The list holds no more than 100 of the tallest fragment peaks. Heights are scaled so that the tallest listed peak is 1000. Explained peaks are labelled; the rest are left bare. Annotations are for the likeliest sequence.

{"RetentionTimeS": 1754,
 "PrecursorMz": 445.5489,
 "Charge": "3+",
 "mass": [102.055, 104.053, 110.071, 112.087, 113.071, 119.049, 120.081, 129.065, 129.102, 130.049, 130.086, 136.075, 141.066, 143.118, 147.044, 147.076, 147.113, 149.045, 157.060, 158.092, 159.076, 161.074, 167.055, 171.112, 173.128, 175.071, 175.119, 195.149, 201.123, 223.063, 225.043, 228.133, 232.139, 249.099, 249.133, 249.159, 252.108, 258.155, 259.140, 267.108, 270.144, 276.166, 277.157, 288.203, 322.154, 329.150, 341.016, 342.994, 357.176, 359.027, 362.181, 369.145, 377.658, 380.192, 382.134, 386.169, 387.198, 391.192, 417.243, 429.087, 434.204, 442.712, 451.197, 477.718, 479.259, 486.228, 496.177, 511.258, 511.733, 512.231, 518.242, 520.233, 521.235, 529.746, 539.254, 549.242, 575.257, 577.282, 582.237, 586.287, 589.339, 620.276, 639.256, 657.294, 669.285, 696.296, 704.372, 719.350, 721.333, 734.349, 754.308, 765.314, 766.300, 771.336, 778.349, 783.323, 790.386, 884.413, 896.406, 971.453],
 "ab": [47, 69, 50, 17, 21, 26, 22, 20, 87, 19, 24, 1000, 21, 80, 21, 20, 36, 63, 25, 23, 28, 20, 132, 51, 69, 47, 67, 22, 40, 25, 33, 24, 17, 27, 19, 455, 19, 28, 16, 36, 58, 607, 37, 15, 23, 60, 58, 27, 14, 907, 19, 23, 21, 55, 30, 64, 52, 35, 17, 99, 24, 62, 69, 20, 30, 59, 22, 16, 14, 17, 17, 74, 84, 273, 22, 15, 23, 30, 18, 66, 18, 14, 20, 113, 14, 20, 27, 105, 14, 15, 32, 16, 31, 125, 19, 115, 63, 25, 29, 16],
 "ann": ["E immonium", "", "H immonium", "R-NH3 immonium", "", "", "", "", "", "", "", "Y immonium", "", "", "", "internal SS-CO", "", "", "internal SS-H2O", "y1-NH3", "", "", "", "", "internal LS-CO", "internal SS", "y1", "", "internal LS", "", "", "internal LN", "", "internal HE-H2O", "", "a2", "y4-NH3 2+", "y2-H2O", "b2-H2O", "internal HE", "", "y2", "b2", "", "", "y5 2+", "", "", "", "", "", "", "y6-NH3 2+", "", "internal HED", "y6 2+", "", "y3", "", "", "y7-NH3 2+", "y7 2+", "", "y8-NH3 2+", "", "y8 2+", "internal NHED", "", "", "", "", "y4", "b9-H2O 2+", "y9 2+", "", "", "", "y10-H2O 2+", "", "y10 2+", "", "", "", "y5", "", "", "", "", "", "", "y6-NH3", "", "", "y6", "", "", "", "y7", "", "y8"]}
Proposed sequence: YLSSLNHEDTR
Estimated probability: 99%
Other possibilities: nothing close
PTMs: none
Matched intensity: 57%
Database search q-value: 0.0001
Organism: Marchantia polymorpha
Measured neutral mass: 1333.625 Da

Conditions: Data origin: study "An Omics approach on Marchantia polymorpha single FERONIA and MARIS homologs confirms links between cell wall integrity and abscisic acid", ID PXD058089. The sample is from Marchantia polymorpha. Peptides were produced with trypsin as the protease. Fragmentation by HCD; spectra measured on Q Exactive Plus.